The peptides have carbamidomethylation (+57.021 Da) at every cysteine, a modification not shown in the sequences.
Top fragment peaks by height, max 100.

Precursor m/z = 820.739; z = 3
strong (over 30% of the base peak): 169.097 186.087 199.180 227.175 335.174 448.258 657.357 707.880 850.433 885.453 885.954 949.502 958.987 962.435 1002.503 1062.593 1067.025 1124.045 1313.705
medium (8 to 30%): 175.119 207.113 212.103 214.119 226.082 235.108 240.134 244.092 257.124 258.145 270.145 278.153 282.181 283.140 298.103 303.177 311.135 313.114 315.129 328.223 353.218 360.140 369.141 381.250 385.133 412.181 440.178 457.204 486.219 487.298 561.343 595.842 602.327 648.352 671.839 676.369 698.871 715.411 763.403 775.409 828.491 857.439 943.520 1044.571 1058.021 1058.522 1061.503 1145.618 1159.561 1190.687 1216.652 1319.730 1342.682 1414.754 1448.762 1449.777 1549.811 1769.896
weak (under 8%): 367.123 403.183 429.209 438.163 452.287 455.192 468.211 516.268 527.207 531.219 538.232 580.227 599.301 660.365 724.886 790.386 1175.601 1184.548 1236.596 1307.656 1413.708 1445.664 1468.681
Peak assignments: 278.153 = y2+ +MK | 335.174 = y3+ +G | 448.258 = y4+ +I | 561.343 = y5+ +I | 676.369 = y6+ +D | 763.403 = y7+ +S | 850.433 = y8+ +S | 949.502 = y9+ +V | 1062.593 = y10+ +L | 1190.687 = y11+ +K | 595.842 = y11++ | 1319.730 = y12+ +E | 660.365 = y12++ | 1448.762 = y13+ +E | 724.886 = y13++ | 1549.811 = y14+ +T | 775.409 = y14++ | 1769.896 = y16+ +GY | 885.453 = y16++ | 958.987 = y17++ +F | 1002.503 = y18++ +S | 1067.025 = y19++ +E | 1124.045 = y20++ +N | 1159.561 = y21++ +A | 214.119 = b3+ +AAA | 457.204 = b5+ +NE | 1044.571 = y10-H2O+ | 1058.021 = y19-H2O++ | 311.135 = b4-NH3+ | 440.178 = b5-NH3+ | 527.207 = b6-NH3+ | 429.209 = a5+ | 186.087 = internal AN | 199.180 = internal II-CO | 207.113 = internal SF-CO | 226.082 = internal NE-H2O | 227.175 = internal II | 235.108 = internal SF | 240.134 = internal EK-H2O | 244.092 = internal NE | 257.124 = internal AAN | 258.145 = internal EK | 315.129 = internal ANE | 360.140 = internal TEE | 403.183 = internal SSDI | 455.192 = internal SFGY | 885.954 = y16++ 13C | 1058.522 = y19-H2O++ 13C | 1449.777 = y13+ 13C
Candidate: AAANESFGYTEEKLVSSDIIGMK
Estimated confidence: 99%
Formula: C107H170N26O38S; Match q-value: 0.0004; Measured neutral mass: 2459.195 Da

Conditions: Protease: trypsin. The instrument in this experiment was Q Exactive HF.